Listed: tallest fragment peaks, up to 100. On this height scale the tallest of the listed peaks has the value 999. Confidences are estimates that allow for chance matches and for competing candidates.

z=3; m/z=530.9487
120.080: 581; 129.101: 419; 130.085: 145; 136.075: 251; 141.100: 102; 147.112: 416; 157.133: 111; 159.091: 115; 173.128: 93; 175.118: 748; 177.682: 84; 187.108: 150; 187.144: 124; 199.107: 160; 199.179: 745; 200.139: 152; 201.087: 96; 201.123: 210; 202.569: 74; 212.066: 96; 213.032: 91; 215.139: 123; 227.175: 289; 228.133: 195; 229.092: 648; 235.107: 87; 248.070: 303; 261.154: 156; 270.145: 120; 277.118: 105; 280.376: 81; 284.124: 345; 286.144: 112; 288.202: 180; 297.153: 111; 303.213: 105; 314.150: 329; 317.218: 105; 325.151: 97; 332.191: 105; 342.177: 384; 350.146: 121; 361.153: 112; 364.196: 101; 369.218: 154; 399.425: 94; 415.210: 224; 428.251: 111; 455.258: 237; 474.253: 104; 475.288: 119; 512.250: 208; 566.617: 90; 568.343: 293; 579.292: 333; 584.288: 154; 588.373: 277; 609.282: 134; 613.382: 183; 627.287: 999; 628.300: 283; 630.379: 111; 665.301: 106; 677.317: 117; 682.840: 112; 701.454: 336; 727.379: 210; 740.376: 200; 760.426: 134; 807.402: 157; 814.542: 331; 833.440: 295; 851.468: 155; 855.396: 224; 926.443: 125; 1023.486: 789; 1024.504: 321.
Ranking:
#1 LLNNLPADIPDHMK | very high
Modified residues: none | Formula: C70H115N19O21S | Calculated mass: 1589.8236 Da | Error: +0.4 ppm | Share of listed intensity explained: 42% | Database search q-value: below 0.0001 | Protein match: SWI/SNF chromatin remodeling complex core catalytic subunit swsn-4 (swsn-4, G5EF53) | Taxon: Caenorhabditis elegans | Observed mass: 1589.824 Da | Order not shown by the fragments: P10-D11, H12-M13
Assigned peaks: 147.11 = y1, 415.21 = y3, 627.29 = y5, 314.15 = y5²⁺, 740.38 = y6, 855.40 = y7, 926.44 = y8, 1023.49 = y9, 512.25 = y9²⁺, 682.84 = y12²⁺, 227.18 = b2, 455.26 = b4, 568.34 = b5, 851.47 = b8, 129.10 = y1-H2O, 130.09 = y1-NH3, 609.28 = y5-H2O, 833.44 = b8-H2O, 199.18 = a2, 284.12 = PAD internal, 342.18 = LNN internal, 350.15 = PDH internal

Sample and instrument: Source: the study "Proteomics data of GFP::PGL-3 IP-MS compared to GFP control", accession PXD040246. Organism: Caenorhabditis elegans. Experimental condition: material: embryos; treatment: heat stress (26 °C); extract: GFP-Trap immunoprecipitation. Proteolytic enzyme: trypsin. Acquired on Orbitrap Exploris 480 with HCD.